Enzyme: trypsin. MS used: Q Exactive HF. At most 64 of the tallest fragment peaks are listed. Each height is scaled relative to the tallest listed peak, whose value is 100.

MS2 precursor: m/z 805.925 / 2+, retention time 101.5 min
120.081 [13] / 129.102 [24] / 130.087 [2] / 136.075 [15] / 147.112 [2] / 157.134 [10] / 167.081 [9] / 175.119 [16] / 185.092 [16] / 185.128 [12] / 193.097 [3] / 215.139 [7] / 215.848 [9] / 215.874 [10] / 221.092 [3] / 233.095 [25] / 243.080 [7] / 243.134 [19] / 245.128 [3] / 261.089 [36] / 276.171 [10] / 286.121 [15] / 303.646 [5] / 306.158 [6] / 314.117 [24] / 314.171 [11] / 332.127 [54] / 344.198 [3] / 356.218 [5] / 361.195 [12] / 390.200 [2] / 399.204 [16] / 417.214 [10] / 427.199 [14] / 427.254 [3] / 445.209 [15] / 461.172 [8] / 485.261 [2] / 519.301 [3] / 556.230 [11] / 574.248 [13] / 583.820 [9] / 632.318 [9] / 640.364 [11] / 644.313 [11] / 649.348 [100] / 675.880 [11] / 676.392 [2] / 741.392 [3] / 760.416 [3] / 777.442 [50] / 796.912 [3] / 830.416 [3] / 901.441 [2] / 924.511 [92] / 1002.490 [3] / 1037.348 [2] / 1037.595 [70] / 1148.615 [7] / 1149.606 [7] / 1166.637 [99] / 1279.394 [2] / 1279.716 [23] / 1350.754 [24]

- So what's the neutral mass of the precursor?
  Neutral mass = 2 × (m/z − 1.00728) = 1609.835 Da.

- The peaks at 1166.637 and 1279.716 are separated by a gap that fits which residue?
  Gap: 113.079 | Match: leucine or isoleucine (L/I) | Residue mass: 113.084

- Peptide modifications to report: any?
  No modifications to list.

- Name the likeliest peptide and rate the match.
  EMAIELFKPFVMR
Confidence: 99%
Alternative assignments: n/a

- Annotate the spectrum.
  y5 = 649.348 | y9 = 1166.637 | y7 = 924.511 | y8 = 1037.595 | b3 = 332.127 | y6 = 777.442 | b2 = 261.089 | a2 = 233.095 | b3-H2O = 314.117 | y11 = 1350.754 | y10 = 1279.716 | internal IE = 243.134 | y1 = 175.119 | b4 = 445.209 | b4-H2O = 427.199 | immonium F = 120.081 | b5 = 574.248 | internal AI = 185.128 | y11²⁺ = 675.880 | y10²⁺ = 640.364 | internal AIE = 314.171 | a4 = 417.214 | internal AI-CO = 157.134 | internal FK = 276.171 | y5-NH3 = 632.318 | y9²⁺ = 583.820 | b2-H2O = 243.080 | y9-NH3 = 1149.606 | internal IE-CO = 215.139 | y9-H2O = 1148.615 | y2 = 306.158 | internal IEL = 356.218 | precursor-H2O²⁺ = 796.912 | y8²⁺ = 519.301 | internal AIEL = 427.254 | internal PF = 245.128 | internal PFV = 344.198 | y6-NH3 = 760.416 | internal ELF = 390.200

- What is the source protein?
  DNA-directed RNA polymerase subunit beta' (rpoC, Q8DS47), residues 361 to 373.

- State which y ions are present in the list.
  y1, y2, y5, y6, y7, y8, y9, y10 and y11.

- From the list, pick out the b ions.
  b2, b3, b4 and b5.